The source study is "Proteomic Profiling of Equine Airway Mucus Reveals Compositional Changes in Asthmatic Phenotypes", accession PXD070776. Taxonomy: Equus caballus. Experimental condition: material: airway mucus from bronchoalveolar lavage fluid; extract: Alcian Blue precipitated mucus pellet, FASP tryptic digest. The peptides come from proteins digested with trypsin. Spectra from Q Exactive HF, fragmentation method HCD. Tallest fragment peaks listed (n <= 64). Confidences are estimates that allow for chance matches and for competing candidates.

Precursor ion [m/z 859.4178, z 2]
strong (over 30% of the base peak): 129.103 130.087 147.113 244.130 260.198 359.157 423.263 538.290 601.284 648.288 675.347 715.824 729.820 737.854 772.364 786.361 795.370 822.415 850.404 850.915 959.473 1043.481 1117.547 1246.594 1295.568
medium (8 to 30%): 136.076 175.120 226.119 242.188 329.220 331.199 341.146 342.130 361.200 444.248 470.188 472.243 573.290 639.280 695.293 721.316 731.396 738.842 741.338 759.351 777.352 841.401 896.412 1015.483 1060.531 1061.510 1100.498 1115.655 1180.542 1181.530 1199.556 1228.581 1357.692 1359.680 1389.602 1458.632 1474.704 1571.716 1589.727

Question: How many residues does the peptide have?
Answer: Residue count: 14.

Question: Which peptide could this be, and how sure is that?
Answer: KDDLEGTHFHDYLK
Estimated confidence: very strong

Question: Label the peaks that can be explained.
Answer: 147.113 -> y1; 260.198 -> y2; 423.263 -> y3; 538.290 -> y4; 675.347 -> y5; 822.415 -> y6; 959.473 -> y7; 1060.531 -> y8; 1117.547 -> y9; 1246.594 -> y10; 1359.680 -> y11; 1474.704 -> y12; 737.854 -> y12++; 1589.727 -> y13; 795.370 -> y13++; 244.130 -> b2; 359.157 -> b3; 472.243 -> b4; 601.284 -> b5; 759.351 -> b7; 896.412 -> b8; 1043.481 -> b9; 1180.542 -> b10; 1295.568 -> b11; 648.288 -> b11++; 1458.632 -> b12; 729.820 -> b12++; 1571.716 -> b13; 786.361 -> b13++; 129.103 -> y1-H2O; 130.087 -> y1-NH3; 242.188 -> y2-H2O; 1228.581 -> y10-H2O; 226.119 -> b2-H2O; 341.146 -> b3-H2O; 342.130 -> b3-NH3; 741.338 -> b7-H2O; 639.280 -> b11-H2O++; 777.352 -> b13-H2O++; 444.248 -> a4; 573.290 -> a5; 1015.483 -> a9; 850.404 -> precursor-H2O++; 136.076 -> immonium Y

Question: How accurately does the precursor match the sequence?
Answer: Taking 859.4127 as the calculated m/z, the error equals +6.0 ppm.

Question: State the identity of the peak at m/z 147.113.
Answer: The peak at m/z 147.113 is assigned to y1, which represents the last residue (K), charge 1+.